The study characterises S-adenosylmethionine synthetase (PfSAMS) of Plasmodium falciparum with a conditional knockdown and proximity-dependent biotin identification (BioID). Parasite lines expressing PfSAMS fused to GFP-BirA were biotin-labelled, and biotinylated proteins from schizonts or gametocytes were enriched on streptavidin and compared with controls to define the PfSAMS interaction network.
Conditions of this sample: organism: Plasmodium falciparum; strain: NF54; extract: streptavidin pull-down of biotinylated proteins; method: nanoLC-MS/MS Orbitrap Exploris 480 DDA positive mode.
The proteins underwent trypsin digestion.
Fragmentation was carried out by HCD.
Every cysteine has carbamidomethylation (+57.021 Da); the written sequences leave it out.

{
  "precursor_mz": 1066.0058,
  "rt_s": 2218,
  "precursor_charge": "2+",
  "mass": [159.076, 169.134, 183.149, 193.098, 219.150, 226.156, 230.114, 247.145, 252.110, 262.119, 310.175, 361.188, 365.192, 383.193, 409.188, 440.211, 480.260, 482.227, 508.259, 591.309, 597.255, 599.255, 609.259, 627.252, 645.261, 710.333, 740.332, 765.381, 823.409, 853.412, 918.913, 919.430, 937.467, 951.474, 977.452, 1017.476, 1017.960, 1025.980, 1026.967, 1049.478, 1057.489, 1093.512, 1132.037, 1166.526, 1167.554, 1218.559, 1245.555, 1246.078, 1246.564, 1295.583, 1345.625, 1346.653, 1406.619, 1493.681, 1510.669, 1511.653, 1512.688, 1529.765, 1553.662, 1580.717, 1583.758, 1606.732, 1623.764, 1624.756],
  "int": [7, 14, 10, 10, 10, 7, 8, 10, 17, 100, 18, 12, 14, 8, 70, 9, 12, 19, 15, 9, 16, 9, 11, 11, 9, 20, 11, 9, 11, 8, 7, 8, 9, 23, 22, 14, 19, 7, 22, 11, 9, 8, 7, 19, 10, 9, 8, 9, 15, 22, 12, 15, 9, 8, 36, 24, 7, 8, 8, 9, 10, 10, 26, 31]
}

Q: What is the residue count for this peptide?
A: It contains 18 residues.

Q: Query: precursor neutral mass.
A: Multiplying (m/z − 1.00728) by 2 gives a neutral mass of 2129.997 Da.

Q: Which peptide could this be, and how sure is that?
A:
1. FNFVLSQENDNLLDGDYK (prob. 0.99)

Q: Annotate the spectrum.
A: 219.150 (int(FV-CO)), 247.145 (int(FV)), 262.119 (b2), 310.175 (y2), 361.188 (int(NFV)), 409.188 (b3), 480.260 (a4), 482.227 (y4), 508.259 (b4), 597.255 (y5), 710.333 (y6), 823.409 (y7), 853.412 (y15-NH3++), 937.467 (y8), 1057.489 (prec-NH3++), 1166.526 (y10), 1295.583 (y11), 1406.619 (y12-NH3), 1510.669 (y13), 1606.732 (y14-NH3), 1623.764 (y14), 1624.756 (y14 isotope)

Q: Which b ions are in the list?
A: b2, b3 and b4.

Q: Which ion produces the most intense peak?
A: m/z: 262.119 | Ion: b2 | Description: the first 2 residues (FN), charge 1+